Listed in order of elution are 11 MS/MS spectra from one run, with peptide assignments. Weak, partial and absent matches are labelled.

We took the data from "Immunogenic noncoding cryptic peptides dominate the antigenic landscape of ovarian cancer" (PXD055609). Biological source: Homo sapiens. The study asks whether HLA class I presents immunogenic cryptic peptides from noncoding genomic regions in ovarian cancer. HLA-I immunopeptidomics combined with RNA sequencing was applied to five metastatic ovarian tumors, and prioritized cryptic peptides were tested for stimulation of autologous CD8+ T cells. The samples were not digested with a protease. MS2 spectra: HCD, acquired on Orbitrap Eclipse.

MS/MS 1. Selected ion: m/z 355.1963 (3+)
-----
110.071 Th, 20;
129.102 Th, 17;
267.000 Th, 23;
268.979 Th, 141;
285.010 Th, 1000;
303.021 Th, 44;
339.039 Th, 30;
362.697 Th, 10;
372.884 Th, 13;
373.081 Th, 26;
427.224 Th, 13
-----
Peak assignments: b6²⁺ = 362.697, Imm-H = 110.071
Sequences that fit:
1) RPEGQRAHL (60%)
2) something unlisted (40%)

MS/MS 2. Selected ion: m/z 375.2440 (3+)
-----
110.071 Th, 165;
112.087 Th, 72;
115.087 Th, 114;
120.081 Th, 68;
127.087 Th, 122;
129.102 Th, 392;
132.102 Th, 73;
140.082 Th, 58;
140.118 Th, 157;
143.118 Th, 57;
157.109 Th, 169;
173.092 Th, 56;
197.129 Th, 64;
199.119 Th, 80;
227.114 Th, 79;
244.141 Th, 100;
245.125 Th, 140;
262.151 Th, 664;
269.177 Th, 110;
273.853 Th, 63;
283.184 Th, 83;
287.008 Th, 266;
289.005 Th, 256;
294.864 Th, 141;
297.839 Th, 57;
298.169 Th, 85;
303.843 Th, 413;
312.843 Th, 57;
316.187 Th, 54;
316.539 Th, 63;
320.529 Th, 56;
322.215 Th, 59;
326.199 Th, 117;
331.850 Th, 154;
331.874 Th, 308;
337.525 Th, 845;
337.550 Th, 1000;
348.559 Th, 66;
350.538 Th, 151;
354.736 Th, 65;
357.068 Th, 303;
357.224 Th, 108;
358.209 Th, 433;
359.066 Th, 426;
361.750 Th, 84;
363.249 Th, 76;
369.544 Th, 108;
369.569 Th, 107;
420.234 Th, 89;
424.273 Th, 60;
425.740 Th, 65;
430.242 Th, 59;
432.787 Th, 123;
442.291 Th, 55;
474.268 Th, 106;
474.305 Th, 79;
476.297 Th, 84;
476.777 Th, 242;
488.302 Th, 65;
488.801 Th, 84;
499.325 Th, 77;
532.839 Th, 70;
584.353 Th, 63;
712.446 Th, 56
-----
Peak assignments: y1 = 132.102, y5 = 584.353, y6 = 712.446, b7²⁺ = 432.787, b2-NH3²⁺ = 120.081, b7-NH3²⁺ = 424.273, b8-NH3²⁺ = 488.302, precursor-NH3³⁺ = 369.569, Imm-R-NH3 = 112.087
Sequences that fit:
1) RVRKARPQL (90%)
Backbone bonds with an ion: 4 of 8

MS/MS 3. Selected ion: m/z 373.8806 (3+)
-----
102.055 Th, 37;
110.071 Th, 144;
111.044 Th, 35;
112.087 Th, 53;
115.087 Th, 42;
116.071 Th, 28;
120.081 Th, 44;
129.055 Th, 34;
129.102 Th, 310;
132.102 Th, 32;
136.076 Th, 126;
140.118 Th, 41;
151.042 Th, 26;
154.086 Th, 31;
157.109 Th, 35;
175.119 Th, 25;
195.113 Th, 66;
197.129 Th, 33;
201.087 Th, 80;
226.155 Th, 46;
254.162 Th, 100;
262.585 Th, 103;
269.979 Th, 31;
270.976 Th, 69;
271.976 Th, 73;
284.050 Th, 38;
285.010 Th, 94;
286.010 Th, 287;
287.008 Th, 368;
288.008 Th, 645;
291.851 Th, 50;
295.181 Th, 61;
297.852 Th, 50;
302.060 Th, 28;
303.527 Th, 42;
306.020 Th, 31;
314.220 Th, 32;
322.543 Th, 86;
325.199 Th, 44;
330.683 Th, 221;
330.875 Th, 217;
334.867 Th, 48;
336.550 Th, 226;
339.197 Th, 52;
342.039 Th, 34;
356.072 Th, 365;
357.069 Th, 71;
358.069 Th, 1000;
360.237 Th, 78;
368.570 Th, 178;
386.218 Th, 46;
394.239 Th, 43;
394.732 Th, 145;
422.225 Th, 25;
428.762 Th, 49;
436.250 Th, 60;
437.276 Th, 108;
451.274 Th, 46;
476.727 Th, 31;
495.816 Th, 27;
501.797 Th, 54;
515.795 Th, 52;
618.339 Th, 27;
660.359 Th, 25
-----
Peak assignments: b2 = 254.162, b5 = 660.359, b5²⁺ = 330.683, b6²⁺ = 394.732, b7²⁺ = 451.274, b8²⁺ = 515.795, y2-H2O = 201.087, b6-NH3²⁺ = 386.218, Imm-E = 102.055, Imm-R-NH3 = 112.087, Imm-Y = 136.076
Sequences that fit:
1) RPYSRKLEA (90%)
Backbone bonds with an ion: 5 of 8

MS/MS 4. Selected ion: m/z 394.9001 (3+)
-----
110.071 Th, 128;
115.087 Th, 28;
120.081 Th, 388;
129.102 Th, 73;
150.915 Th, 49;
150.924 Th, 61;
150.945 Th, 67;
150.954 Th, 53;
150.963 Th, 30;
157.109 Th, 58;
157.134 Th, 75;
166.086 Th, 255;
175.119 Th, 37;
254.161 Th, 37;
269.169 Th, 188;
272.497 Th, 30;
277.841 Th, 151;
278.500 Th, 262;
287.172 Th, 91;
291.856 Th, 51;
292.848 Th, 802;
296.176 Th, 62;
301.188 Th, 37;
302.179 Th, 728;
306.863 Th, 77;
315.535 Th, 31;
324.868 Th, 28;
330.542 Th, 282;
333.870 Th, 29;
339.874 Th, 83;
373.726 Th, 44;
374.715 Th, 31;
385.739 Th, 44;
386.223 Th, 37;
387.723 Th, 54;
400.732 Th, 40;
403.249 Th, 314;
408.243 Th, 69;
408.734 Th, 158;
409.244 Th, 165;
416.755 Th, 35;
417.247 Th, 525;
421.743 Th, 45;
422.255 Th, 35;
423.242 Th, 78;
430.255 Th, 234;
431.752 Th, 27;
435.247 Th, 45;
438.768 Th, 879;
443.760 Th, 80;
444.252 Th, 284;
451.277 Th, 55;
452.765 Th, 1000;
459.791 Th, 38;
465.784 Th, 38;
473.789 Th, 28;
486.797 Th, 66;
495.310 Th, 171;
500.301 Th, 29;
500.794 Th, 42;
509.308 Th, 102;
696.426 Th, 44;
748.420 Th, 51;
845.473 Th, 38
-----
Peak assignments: y1 = 166.086, b2 = 254.161, b6 = 696.426, b7²⁺ = 417.247, b8²⁺ = 452.765, b9²⁺ = 509.308, b7-H2O²⁺ = 408.243, b7-NH3²⁺ = 408.734, b8-H2O²⁺ = 443.760, b8-NH3²⁺ = 444.252, b9-H2O²⁺ = 500.301, b9-NH3²⁺ = 500.794, KTG internal = 287.172, Imm-H = 110.071, Imm-F = 120.081
Sequences that fit:
1) RPRKTGHALF (99%)
Backbone bonds with an ion: 5 of 9

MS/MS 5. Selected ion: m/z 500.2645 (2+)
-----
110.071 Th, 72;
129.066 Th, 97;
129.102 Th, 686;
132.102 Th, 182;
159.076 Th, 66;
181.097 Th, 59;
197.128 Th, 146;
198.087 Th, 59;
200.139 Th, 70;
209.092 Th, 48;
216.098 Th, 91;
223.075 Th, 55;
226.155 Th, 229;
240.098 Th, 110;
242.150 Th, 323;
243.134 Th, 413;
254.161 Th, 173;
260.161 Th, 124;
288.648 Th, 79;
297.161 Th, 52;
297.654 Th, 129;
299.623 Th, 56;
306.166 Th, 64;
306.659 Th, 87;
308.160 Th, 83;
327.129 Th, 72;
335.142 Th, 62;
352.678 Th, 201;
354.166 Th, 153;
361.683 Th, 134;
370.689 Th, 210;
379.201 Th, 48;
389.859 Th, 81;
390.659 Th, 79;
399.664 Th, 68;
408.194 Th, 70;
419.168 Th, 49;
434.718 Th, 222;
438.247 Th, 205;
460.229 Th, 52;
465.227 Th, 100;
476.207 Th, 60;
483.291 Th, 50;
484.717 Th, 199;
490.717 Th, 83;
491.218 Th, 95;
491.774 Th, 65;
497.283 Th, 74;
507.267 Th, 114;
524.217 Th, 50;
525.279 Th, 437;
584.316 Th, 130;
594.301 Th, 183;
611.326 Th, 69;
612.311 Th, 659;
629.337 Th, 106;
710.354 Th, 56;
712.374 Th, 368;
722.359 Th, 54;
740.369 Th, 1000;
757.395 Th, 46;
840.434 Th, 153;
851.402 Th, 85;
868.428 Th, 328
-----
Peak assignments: y1 = 132.102, y2 = 260.161, b2 = 254.161, b4 = 438.247, b5 = 525.279, b6 = 612.311, b6²⁺ = 306.659, b7 = 740.369, b7²⁺ = 370.689, b8 = 868.428, b8²⁺ = 434.718, y2-H2O = 242.150, y2-NH3 = 243.134, b5-H2O = 507.267, b6-H2O = 594.301, b6-H2O²⁺ = 297.654, b7-H2O = 722.359, b7-H2O²⁺ = 361.683, b8-NH3 = 851.402, a5 = 497.283, a6 = 584.316, a7 = 712.374, a8 = 840.434, SQ-H2O internal = 198.087, SQ internal = 216.098
Sequences that fit:
1) RPPSSSQQL (99%)
Backbone bonds with an ion: 6 of 8

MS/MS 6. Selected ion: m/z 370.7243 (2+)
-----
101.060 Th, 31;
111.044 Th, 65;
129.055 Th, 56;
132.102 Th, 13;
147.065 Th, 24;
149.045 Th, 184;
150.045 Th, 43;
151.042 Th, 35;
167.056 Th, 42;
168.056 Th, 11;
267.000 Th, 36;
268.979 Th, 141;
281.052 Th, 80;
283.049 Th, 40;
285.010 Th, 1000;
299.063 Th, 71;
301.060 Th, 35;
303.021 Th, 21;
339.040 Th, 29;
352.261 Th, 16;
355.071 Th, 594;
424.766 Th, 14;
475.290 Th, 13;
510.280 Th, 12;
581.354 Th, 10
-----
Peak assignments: y1 = 132.102, b6 = 510.280
Sequences that fit:
1) RPAGGAVL (90%)
Backbone bonds with an ion: 2 of 7

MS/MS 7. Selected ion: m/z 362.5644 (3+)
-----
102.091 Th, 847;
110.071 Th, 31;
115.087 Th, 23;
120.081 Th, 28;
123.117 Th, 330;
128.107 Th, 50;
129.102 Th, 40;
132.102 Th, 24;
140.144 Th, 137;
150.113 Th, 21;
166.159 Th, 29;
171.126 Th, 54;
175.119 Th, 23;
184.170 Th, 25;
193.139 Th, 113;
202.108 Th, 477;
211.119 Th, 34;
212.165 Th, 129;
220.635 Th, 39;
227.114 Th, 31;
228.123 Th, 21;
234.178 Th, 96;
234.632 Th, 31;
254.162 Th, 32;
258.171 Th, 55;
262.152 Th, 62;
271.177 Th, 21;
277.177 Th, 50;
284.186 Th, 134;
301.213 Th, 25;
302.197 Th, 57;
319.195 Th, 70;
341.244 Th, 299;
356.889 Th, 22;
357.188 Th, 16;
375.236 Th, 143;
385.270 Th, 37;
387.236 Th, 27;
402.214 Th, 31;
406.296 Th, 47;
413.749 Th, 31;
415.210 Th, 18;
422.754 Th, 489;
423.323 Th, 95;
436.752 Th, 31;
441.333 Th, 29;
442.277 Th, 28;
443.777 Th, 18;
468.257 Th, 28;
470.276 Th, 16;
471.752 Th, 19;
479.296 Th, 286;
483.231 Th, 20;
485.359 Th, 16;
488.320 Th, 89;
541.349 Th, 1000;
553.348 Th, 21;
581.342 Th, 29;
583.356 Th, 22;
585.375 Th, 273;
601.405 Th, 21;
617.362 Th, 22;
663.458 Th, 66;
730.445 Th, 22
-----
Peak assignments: y1 = 132.102, y3 = 375.236, y4 = 488.320, y5 = 601.405, y6 = 730.445, y7²⁺ = 443.777, y8²⁺ = 479.296, y2-NH3 = 271.177, b4-NH3 = 468.257, b4-NH3²⁺ = 234.632, b5-NH3 = 581.342, precursor-NH3³⁺ = 356.889
Sequences that fit:
1) KARELISRI (90%)
Backbone bonds with an ion: 7 of 8

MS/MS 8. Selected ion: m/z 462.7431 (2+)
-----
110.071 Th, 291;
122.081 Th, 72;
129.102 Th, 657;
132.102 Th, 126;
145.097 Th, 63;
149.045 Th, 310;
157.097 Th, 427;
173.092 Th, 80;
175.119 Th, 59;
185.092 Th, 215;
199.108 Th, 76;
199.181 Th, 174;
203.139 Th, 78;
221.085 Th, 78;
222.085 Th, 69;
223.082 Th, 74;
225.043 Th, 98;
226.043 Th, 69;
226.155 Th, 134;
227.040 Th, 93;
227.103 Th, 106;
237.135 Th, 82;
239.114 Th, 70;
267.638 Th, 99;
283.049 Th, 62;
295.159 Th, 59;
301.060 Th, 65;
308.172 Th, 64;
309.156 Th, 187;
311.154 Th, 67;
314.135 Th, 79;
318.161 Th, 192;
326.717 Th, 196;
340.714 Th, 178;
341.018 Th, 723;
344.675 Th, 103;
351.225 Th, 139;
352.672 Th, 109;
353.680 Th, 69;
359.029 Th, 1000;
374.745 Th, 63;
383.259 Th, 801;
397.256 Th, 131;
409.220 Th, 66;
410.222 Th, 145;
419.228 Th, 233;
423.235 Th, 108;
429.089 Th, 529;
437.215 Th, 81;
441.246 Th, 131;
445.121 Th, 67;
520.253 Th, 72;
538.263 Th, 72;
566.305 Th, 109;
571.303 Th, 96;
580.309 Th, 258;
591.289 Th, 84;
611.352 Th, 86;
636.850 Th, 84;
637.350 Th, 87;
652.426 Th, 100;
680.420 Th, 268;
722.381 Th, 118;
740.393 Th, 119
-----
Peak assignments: y1 = 132.102, y2 = 203.139, y4 = 441.246, y6 = 611.352, y7 = 740.393, y8²⁺ = 419.228, b2 = 185.092, b3 = 314.135, b6²⁺ = 311.154, y4-H2O = 423.235, y7-H2O = 722.381, y8-H2O²⁺ = 410.222, b7-H2O²⁺ = 352.672, a2 = 157.097, AVH internal = 308.172, AVHT internal = 409.220, EAVH internal = 437.215, Imm-H = 110.071
Sequences that fit:
1) SPEAVHTAL (99%)
Backbone bonds with an ion: 7 of 8

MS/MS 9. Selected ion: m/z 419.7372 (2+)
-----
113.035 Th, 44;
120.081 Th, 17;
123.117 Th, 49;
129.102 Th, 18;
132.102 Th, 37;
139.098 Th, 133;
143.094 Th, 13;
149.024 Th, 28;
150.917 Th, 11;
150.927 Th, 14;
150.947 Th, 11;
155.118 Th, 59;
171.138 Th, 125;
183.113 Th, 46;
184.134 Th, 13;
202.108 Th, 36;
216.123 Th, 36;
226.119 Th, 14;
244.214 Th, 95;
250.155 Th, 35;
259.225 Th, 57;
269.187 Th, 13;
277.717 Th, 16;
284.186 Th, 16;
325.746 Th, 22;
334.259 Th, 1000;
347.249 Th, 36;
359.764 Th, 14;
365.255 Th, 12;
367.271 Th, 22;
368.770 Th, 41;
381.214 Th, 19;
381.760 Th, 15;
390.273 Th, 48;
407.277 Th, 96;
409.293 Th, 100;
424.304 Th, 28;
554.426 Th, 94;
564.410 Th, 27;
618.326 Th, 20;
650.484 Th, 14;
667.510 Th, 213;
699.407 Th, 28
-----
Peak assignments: y1 = 132.102, b4 = 381.214, b7-H2O = 618.326
Sequences that fit:
1) PPVSPGTAL (90%)
Backbone bonds with an ion: 2 of 8

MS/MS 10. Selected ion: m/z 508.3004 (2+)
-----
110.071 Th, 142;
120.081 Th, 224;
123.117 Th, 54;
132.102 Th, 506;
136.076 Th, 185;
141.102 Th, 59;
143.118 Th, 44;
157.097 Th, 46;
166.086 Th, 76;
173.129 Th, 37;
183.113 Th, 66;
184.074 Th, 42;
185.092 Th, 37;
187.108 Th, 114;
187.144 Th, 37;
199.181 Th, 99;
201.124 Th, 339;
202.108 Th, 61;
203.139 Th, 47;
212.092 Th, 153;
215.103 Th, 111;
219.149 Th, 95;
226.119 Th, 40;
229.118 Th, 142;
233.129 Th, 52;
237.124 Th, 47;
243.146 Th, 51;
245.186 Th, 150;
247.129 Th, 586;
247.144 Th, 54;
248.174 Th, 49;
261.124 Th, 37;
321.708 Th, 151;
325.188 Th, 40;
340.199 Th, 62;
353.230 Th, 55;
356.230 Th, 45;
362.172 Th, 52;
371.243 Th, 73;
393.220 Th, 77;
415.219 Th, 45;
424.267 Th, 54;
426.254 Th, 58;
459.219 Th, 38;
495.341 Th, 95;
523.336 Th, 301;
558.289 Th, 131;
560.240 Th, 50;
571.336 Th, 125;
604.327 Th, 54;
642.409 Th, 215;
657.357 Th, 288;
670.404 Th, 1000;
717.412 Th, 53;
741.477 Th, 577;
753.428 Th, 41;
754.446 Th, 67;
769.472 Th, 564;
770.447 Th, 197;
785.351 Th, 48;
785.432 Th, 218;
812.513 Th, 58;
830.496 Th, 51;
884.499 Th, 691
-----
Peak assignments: y1 = 132.102, y2 = 247.129, b3 = 353.230, b4 = 424.267, b5 = 523.336, b6 = 670.404, b7 = 769.472, b8 = 884.499, y2-H2O = 229.118, a5 = 495.341, a6 = 642.409, a7 = 741.477, VD-CO internal = 187.108, VD internal = 215.103, VF-CO internal = 219.149, VF internal = 247.144, FVD internal = 362.172, PRAVF internal = 571.336, Imm-F = 120.081
Sequences that fit:
1) VPRAVFVDL (99%)
Backbone bonds with an ion: 6 of 8

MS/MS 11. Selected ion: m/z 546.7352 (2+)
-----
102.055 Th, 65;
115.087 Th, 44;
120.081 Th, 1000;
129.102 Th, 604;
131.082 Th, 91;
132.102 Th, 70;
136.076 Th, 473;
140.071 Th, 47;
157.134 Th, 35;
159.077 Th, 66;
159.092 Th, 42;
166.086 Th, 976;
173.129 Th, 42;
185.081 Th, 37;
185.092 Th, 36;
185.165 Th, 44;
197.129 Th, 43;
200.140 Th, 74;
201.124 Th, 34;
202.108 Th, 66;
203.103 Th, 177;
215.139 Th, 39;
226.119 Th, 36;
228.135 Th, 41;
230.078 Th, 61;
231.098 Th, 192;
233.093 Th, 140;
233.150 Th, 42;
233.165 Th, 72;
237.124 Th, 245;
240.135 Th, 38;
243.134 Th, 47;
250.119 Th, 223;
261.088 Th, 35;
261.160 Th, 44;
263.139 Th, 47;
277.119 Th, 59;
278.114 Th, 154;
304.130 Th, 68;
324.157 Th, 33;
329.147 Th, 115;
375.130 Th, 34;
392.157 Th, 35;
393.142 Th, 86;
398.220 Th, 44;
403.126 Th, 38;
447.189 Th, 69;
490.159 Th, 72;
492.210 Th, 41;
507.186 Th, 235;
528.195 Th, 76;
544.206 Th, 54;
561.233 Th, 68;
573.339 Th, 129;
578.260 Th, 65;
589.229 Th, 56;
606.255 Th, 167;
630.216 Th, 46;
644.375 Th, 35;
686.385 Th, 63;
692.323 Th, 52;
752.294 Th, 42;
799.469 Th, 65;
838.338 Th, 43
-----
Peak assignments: y1 = 166.086, y2 = 237.124, y3 = 324.157, b2 = 278.114, b3 = 392.157, b4 = 507.186, b5 = 606.255, b2-NH3 = 261.088, b3-NH3 = 375.130, b4-NH3 = 490.159, b5-NH3 = 589.229, b6-NH3 = 752.294, b7-H2O = 838.338, a2 = 250.119, a5 = 578.260, SA-CO internal = 131.082, SA internal = 159.077, ND internal = 230.078, VY internal = 263.139, NDV internal = 329.147, YND internal = 393.142, YNDV internal = 492.210, Imm-F = 120.081, Imm-Y = 136.076
Sequences that fit:
1) NYNDVYSAF (99%)
Backbone bonds with an ion: 7 of 8